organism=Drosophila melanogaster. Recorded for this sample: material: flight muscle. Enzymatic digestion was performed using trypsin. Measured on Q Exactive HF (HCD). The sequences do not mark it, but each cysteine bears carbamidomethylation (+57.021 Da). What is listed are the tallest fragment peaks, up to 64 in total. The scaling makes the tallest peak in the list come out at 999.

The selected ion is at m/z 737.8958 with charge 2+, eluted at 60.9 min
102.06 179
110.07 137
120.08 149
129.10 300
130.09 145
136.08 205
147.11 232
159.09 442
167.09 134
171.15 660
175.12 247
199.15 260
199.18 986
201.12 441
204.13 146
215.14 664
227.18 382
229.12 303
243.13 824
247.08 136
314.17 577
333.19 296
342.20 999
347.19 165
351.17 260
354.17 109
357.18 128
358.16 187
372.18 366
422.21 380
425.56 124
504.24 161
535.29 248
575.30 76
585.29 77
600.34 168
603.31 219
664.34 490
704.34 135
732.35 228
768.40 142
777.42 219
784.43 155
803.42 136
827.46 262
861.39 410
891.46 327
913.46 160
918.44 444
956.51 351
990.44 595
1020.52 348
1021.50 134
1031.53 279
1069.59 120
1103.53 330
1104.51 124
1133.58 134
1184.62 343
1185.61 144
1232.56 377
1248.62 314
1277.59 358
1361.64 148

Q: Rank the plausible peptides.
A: ILDIENIELAM[Oxidation]GK
Match confidence: near certain
Also possible: n/a

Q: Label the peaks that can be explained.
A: 102.06 = Imm-E | 129.10 = y1-H2O | 130.09 = y1-NH3 | 147.11 = y1 | 199.18 = a2 | 204.13 = y2 | 227.18 = b2 | 342.20 = b3 | 351.17 = y3 | 357.18 = internal IEN | 358.16 = internal DIE | 422.21 = y4 | 535.29 = y5 | 600.34 = y6-CH4SO | 664.34 = y6 | 777.42 = y7 | 827.46 = y8-CH4SO | 891.46 = y8 | 956.51 = y9-CH4SO | 1020.52 = y9 | 1069.59 = y10-CH4SO | 1133.58 = y10 | 1184.62 = y11-CH4SO | 1248.62 = y11
Probable second peptide in the scan: VVDMIDVEDIAEK [z=2] - 199.15 = b2 | 314.17 = b3 | 347.19 = y3 | 575.30 = y5 | 704.34 = y6 | 803.42 = y7 | 918.44 = y8 | 1031.53 = y9 | 1277.59 = y11